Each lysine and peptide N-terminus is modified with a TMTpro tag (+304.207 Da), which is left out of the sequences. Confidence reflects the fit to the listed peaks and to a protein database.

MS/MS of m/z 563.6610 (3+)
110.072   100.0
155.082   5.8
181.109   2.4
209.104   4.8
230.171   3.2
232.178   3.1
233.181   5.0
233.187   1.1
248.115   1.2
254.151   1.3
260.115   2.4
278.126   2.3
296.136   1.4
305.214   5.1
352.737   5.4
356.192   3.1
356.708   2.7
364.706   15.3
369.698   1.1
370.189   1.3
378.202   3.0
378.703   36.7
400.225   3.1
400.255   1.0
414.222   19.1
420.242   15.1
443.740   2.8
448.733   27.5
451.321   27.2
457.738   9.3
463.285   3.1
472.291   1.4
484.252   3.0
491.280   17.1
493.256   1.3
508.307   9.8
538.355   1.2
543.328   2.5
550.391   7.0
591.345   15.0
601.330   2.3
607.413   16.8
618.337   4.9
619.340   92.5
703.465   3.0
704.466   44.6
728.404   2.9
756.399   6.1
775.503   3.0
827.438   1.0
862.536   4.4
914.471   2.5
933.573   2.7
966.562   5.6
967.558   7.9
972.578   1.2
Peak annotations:
y1	451.321
y2	550.391
y3	607.413
y4	704.466
y4++	352.737
y5	775.503
y6	862.536
y7	933.573
b1	420.242
b2	491.280
b3	619.340
b4	756.399
b4++	378.703
b5	827.438
b5++	414.222
b6	914.471
b6++	457.738
b7++	493.256
b3-H2O	601.330
b4-H2O++	369.698
b4-NH3++	370.189
b6-H2O++	448.733
b7-H2O++	484.252
a2	463.285
a3	591.345
a4	728.404
internal PG	155.082
internal HA-CO	181.109
internal HA	209.104
internal PGV	254.151
internal HAS-H2O	278.126
internal HAS	296.136
imm. H	110.072
cleaved tag	305.214
Candidate: DAQHASAPGVK - secure
Share of listed intensity explained: 85%; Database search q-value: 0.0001; Protein: RNA-binding protein 28 (Rbm28, Q8CGC6); Position in protein: 197-207; Taxon: Mus musculus; Precursor neutral mass: 1687.961 Da; Residues whose order the peaks leave open: none

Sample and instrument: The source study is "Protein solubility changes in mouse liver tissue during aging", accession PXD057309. Sample species: Mus musculus. Experimental condition: run type: fraction series; material: liver; fraction: 31. Cleaved with trypsin. Fragmentation was carried out by HCD, with Orbitrap Exploris 480 as the instrument.